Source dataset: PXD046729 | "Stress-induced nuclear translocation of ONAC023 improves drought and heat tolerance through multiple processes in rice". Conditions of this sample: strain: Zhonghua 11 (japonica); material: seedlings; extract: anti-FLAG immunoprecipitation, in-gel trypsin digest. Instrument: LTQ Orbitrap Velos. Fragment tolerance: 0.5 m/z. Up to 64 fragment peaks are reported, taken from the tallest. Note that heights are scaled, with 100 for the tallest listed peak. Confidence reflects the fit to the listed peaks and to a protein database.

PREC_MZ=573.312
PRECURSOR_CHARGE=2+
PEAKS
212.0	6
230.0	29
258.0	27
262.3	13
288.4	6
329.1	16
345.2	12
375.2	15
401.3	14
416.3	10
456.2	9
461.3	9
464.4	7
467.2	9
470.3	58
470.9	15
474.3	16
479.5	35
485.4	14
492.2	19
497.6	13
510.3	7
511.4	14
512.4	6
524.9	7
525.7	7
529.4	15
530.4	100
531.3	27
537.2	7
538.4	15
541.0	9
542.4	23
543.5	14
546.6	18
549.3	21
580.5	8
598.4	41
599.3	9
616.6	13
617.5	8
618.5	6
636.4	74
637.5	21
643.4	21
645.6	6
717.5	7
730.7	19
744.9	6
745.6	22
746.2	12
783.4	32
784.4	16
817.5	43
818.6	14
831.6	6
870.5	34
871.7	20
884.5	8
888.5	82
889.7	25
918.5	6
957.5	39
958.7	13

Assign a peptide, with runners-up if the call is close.
TRASSNINLK(+42.01) - almost certain, 99%

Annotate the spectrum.
258.0: b2 | 329.1: b3 | 416.3: y3 or b4 | 479.5: b9 2+ | 485.4: b5-H2O | 511.4: y4-H2O | 529.4: y4 | 643.4: y5 | 817.5: y7 | 818.6: y7 13C | 888.5: y8 | 889.7: y8 13C | 957.5: b9

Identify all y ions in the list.
y4, y5, y7 and y8.

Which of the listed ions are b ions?
b2, b3 and b9.

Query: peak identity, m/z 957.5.
The m/z 957.5 peak is b9, meaning the first 9 residues (TRASSNINL), charge 1+.